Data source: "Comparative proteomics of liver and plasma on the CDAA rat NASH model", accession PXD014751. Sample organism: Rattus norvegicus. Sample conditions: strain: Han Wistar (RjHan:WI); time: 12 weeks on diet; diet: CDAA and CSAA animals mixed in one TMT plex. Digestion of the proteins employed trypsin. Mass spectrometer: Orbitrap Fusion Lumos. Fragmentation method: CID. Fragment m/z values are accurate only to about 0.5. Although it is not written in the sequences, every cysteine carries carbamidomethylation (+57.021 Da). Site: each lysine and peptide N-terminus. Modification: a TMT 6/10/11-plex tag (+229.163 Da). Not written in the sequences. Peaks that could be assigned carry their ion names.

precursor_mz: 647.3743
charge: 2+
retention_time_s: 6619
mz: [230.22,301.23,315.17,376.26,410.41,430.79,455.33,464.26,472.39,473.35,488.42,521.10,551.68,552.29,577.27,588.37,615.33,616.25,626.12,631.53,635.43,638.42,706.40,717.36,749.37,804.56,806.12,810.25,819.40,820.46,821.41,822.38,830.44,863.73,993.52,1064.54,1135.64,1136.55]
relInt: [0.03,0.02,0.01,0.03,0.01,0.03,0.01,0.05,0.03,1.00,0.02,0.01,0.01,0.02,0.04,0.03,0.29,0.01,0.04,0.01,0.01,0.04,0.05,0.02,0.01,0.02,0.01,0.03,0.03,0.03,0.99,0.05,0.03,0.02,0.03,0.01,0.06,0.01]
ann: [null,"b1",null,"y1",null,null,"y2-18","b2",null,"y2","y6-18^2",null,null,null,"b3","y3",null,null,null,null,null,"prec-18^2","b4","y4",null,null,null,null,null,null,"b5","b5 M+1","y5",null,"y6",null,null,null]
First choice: AYIEDPK
Estimated confidence: confident
PTMs: only the fixed ones; Formula: C54[13C]8H98N10[15N]2O17; Calculated monoisotopic mass: 1292.7382 Da; Precursor mass error: -3.2 ppm; Bonds covered: 6 of 6; Observed mass: 1292.734 Da; Termini: one end was not made by the enzyme; Order taken from the database: none